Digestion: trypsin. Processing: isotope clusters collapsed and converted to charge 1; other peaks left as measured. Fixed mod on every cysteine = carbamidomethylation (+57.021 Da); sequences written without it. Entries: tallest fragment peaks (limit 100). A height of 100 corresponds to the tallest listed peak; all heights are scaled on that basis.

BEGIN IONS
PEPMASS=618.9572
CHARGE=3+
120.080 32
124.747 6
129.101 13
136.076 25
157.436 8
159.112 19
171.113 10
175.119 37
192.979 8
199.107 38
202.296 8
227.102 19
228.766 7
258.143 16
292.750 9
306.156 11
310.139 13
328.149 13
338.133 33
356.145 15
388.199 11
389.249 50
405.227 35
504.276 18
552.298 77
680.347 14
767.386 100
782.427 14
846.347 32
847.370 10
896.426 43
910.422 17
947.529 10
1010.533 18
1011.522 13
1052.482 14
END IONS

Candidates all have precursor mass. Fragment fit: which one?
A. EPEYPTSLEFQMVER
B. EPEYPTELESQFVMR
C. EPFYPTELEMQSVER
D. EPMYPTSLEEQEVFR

Candidate B. Matches among the b and y ions: 3 for A, 10 for B, 2 for C and 2 for D.

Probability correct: 99%
Peak identities: 175.12 (y1), 306.16 (y2), 405.23 (y3), 552.30 (y4), 680.35 (y5), 767.39 (y6), 896.43 (y7), 227.10 (b2), 356.15 (b3), 846.35 (b7), 388.20 (y3-NH3), 338.13 (b3-H2O), 199.11 (a2), 328.15 (a3), 120.08 (immonium F), 136.08 (immonium Y)